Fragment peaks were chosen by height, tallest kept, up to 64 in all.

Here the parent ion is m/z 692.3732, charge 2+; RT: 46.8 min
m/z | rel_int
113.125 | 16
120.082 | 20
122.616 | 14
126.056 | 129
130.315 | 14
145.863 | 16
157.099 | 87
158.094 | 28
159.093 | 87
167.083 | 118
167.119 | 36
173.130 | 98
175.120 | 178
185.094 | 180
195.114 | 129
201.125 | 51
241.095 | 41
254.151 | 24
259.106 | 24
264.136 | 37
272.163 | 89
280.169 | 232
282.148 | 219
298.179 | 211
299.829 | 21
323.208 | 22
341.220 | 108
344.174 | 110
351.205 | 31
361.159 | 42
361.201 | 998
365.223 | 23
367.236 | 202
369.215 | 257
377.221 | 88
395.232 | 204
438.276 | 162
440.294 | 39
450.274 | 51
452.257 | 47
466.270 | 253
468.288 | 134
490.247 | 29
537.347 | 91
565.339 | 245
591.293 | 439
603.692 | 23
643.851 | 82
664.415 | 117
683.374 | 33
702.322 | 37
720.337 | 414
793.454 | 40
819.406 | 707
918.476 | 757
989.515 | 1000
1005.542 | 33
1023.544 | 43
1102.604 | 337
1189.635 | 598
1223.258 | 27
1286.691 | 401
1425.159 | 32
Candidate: PPSLAVVETEWR
Match probability: 0.99
PTMs: none
Elemental formula: C63H98N16O19
Theoretical neutral mass: 1382.7194 Da
Mass error: +9.0 ppm
Backbone bonds with an ion: 11 of 11
Source protein: Dematin (DMTN, Q08495)
Protein's organism: Homo sapiens
Measured neutral mass: 1382.732 Da
Stretches of unproven order: none
Fragment annotation: internal PS-CO at 157.10, y1-NH3 at 158.09, Imm-W at 159.09, internal PS-H2O at 167.08, a2 at 167.12, internal SL-CO at 173.13, y1 at 175.12, internal PS at 185.09, b2 at 195.11, internal SL at 201.13, a3 at 254.15, b3-H2O at 264.14, internal SLA at 272.16, internal PSL-H2O at 280.17, b3 at 282.15, internal PSL at 298.18, y2-NH3 at 344.17, y2 at 361.20, a4 at 367.24, internal PSLA at 369.22, b4-H2O at 377.22, b4 at 395.23, a5 at 438.28, b5 at 466.27, internal PSLAV at 468.29, y3 at 490.25, a6 at 537.35, b6 at 565.34, y4 at 591.29, y11^2 at 643.85, b7 at 664.42, parent-H2O^2 at 683.37, y5-H2O at 702.32, y5 at 720.34, b8 at 793.45, y6 at 819.41, y7 at 918.48, y8 at 989.52, b10-H2O at 1005.54, b10 at 1023.54, y9 at 1102.60, y10 at 1189.64, y11 at 1286.69

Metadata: The sample under study is from Homo sapiens. The peptide ions were fragmented by HCD.